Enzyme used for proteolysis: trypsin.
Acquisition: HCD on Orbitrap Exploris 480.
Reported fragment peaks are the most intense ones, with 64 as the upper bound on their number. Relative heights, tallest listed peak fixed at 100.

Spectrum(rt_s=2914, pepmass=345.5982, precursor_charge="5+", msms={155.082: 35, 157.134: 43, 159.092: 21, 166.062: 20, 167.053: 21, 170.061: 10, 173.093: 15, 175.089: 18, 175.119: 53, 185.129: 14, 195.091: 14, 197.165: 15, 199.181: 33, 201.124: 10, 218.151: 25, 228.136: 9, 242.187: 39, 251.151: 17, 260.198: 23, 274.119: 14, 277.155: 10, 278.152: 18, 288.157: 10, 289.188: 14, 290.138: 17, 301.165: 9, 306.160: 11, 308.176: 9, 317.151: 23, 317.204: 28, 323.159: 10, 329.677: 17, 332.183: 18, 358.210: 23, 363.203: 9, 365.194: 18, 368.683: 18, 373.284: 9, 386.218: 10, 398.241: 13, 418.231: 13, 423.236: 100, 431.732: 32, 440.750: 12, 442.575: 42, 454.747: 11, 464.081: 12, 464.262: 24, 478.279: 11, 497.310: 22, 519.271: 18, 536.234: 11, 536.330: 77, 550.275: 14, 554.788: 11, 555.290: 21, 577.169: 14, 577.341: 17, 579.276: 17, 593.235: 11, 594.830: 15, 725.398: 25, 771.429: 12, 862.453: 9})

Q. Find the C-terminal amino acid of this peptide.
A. Lysine (K).

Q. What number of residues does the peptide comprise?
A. Peptide length = 17 residues.

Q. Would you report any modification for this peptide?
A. No, there is none to report.

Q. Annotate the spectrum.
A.
218.151  y(2)
289.188  y(3)
418.231  y(4)
555.290  y(5)
278.152  y(5)^2
725.398  y(7)
363.203  y(7)^2
862.453  y(8)
431.732  y(8)^2
288.157  y(8)^3
594.830  y(12)^2
442.575  y(13)^3
173.093  b(2)
201.124  y(2)-NH3
155.082  b(2)-H2O
228.136  int GGL
365.194  int IHGG

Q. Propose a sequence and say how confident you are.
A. TALIHGGLVHGLHEAAK
Posterior probability: 99%
Could also be: none close